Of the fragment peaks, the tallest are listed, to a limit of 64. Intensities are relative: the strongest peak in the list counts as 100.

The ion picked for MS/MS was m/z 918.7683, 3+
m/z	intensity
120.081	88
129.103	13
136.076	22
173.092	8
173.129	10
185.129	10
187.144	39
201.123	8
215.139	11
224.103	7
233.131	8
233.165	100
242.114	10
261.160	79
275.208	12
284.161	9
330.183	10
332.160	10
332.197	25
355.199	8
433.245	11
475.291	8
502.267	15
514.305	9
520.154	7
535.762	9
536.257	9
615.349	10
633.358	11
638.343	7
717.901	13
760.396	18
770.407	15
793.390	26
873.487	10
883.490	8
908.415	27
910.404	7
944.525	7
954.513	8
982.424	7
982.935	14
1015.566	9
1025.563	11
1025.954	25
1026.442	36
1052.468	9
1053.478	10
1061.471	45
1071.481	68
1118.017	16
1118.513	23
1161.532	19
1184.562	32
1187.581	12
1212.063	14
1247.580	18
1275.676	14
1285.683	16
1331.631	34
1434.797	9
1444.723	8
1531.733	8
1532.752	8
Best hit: FLATSIASSDDDSLFIYDC[+57.0215]SAAEKK - 99%
Explained intensity: 69%
Backbone bonds with an ion: 16 of 24
Protein: tRNA (guanine-N(7)-)-methyltransferase non-catalytic subunit WDR4 (WDR4, P57081)
Protein positions: 22-46
Precursor neutral mass: 2753.283 Da
Peak assignments: 120.081 -> imm. F, 129.103 -> y1-H2O, 136.076 -> imm. Y, 173.092 -> AT internal, 173.129 -> SI-CO internal, 185.129 -> LA internal, 201.123 -> SI internal, 233.165 -> a2, 261.160 -> b2, 275.208 -> y2, 332.197 -> b3, 433.245 -> b4, 475.291 -> y4, 502.267 -> b5-H2O, 615.349 -> b6-H2O, 633.358 -> b6, 793.390 -> y7, 908.415 -> y8, 982.424 -> y17++, 1025.954 -> y18++, 1052.468 -> y19-H2O++, 1053.478 -> y9-H2O, 1061.471 -> y19++, 1071.481 -> y9, 1118.017 -> y20++, 1118.513 -> y20++ M+1, 1161.532 -> y21++, 1184.562 -> y10, 1212.063 -> y22++, 1247.580 -> y23++, 1331.631 -> y11, 1444.723 -> y12, 1531.733 -> y13

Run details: The biological source of the sample is Homo sapiens. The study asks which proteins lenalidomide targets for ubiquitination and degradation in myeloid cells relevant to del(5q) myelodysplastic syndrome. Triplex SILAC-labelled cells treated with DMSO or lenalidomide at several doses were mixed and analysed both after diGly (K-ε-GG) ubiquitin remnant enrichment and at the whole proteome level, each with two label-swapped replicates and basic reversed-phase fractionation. Sample details: extract: whole proteome; method: triplex SILAC (light/medium/heavy), basic reversed-phase fractionation, Q Exactive; silac mix: light DMSO, medium lenalidomide 1 uM, heavy lenalidomide 10 uM; fraction: 11. Protease: trypsin. Fragmentation technique: HCD.